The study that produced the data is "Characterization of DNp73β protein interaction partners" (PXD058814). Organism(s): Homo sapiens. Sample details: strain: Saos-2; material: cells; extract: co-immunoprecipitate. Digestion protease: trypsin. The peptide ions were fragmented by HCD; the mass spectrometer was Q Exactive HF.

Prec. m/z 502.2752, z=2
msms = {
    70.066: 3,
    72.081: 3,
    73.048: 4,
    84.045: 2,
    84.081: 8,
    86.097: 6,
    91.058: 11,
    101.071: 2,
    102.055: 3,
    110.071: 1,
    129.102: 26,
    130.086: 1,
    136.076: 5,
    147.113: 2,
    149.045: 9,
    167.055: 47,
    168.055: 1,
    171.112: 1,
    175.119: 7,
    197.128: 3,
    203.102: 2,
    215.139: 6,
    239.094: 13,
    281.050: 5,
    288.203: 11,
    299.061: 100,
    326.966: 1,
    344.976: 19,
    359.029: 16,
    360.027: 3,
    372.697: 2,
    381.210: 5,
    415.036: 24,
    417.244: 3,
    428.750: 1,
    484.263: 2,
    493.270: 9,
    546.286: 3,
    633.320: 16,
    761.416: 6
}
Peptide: ELKSEIER (0.98)
Elemental formula: C42H74N12O16 | Error: +1.3 ppm | Matched intensity: 20% | Bonds covered: 5 of 7 | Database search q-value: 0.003 | From protein: Leucine zipper protein 1 (LUZP1, Q86V48) | Protein positions: 105-112 | Protein's organism: Homo sapiens | Measured neutral mass: 1002.536 Da
Fragment ions: 84.045 [imm. E-H2O]; 84.081 [imm. K-NH3]; 86.097 [imm. L/I]; 102.055 [a1]; 175.119 [y1]; 215.139 [a2]; 372.697 [y6-NH3++]; 381.210 [y6++]; 417.244 [y3]; 428.750 [y7-H2O++]; 493.270 [prec-H2O++]; 546.286 [y4]; 633.320 [y5]; 761.416 [y6]